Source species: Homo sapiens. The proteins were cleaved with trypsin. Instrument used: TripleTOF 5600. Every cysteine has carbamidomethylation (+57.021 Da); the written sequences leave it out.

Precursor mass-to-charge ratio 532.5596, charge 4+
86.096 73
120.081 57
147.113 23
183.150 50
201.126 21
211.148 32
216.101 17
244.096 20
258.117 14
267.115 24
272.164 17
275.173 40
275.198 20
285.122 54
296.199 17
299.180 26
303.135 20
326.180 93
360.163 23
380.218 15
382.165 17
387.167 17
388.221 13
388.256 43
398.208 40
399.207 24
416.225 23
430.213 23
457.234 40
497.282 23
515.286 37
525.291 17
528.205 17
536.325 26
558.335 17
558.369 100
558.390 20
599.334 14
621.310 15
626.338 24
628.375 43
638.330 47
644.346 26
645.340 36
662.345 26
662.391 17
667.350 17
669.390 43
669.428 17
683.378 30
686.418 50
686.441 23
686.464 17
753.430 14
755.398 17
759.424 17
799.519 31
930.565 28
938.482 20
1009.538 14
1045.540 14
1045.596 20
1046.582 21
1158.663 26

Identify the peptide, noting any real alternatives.
1) NSTIVFPLPIDMLQGIIGAK (confidence 99%)

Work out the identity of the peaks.
mz,ion
558.369,y6
86.096,immonium L/I
120.081,immonium F
285.122,b3-H2O
686.418,y7
388.256,y4
669.390,y7-NH3
275.173,y3
398.208,b4-H2O
515.286,b5
645.340,b6-NH3
799.519,y8
930.565,y9
644.346,b6-H2O
1158.663,y11
662.345,b6
147.113,y1
360.163,IDM internal
430.213,MLQG internal
497.282,b5-H2O
201.126,y2-NH3
303.135,b3
1045.596,y10
667.350,PLPIDM internal

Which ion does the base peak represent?
m/z 558.369 is identified as y6, representing the last 6 residues (GIIGAK), charge 1+.

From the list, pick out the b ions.
b3, b5 and b6.